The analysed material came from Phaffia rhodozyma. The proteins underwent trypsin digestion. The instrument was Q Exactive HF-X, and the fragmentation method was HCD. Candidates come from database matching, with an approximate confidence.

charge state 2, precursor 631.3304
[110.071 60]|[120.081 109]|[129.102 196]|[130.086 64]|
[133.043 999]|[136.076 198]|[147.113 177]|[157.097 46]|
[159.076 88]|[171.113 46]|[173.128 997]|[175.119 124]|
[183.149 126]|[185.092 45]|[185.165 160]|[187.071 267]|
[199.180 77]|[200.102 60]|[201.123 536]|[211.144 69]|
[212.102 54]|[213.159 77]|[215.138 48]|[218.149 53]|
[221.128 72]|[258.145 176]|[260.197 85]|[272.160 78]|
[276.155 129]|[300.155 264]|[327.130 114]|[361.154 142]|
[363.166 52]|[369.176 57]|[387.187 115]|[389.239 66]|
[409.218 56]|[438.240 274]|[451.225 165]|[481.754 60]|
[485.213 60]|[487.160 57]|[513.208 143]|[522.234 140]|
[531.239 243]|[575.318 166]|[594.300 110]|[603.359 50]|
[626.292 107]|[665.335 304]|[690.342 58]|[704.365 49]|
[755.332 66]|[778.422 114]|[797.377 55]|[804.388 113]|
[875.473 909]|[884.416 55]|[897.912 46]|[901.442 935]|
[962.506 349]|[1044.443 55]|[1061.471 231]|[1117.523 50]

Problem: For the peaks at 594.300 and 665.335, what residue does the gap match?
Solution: Between the peaks lies a gap of 71.035, matching alanine (A), for which the residue mass is 71.037.

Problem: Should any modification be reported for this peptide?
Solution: No.

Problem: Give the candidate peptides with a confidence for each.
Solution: DALSPLANAYAR (confident, 99%)

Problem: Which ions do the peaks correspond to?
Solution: 875.473 [y8] | 962.506 [y9] | 665.335 [y6] | 438.240 [y8++] | 187.071 [b2] | 300.155 [b3] | 136.076 [imm Y] | 175.119 [y1] | 387.187 [b4] | 778.422 [y7] | 594.300 [y5] | 159.076 [a2] | 272.160 [a3] | 481.754 [y9++] | 369.176 [b4-H2O] | 409.218 [y3]
Probably mixed in: SLC[+57.0215]PNDWIEK (2+, m/z 631.30): 147.113 [y1] | 201.123 [b2] | 276.155 [y2] | 361.154 [b3] | 389.239 [y3] | 575.318 [y4] | 690.342 [y5] | 804.388 [y6] | 901.442 [y7] | 1061.471 [y8]